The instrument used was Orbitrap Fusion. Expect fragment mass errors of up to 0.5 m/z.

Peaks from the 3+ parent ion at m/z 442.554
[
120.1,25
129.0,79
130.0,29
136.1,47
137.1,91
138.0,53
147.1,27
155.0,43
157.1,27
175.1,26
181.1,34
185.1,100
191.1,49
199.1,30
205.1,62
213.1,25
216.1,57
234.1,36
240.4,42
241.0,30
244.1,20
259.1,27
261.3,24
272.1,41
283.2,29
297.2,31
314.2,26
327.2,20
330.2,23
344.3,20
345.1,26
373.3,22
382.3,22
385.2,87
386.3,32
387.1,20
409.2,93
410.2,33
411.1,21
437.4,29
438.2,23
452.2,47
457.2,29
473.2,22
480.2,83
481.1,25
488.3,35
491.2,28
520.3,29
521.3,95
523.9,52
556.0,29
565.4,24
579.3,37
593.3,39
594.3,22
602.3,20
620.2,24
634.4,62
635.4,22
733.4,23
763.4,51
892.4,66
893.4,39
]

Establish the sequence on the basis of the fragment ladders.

The neutral mass calculated from the precursor m/z 442.554 and charge 3+ is 1324.640 Da.

The y series goes from the C-terminus, and its starting value is water plus a proton (19.018):
y(n) 185.1: +166.1 = a gap, not read here
y(n) 314.2: +129.1 = E
y(n) 385.2: +71.0 = A
y(n) 521.3: +136.1 = a gap, not read here
y(n) 634.4: +113.1 = L/I
y(n) 763.4: +129.0 = E
y(n) 892.4: +129.0 = E
Mass difference, last y ion to MH+: 433.2 = a gap, not read here

Putting the steps together: <gap 433.2>EEL<gap 136.1>AE<gap 166.1>. This is not a full sequence. Any L could be I.

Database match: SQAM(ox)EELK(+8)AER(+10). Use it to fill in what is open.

SQAM(ox) accounts for the 433.2 gap (calc. 433.163).
K(+8) accounts for the 136.1 gap (calc. 136.109).
R(+10) accounts for the 166.1 gap (calc. 166.109).
Total: 1324.641 Da calculated, 1324.640 Da from the precursor.

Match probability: 99%
Identified fragments: 185.1 (y1 +R(+10)); 314.2 (y2 +E); 385.2 (y3 +A); 521.3 (y4 +K(+8)); 261.3 (y4 2+); 634.4 (y5 +L); 763.4 (y6 +E); 382.3 (y6 2+); 892.4 (y7 +E); 520.3 (y8 2+ +M(ox)); 556.0 (y9 2+ +A); 620.2 (y10 2+ +Q); 216.1 (b2 +SQ); 373.3 (y6-H2O 2+); 199.1 (b2-NH3); 259.1 (a3); 386.3 (y3 isotope); 635.4 (y5 isotope); 893.4 (y7 isotope)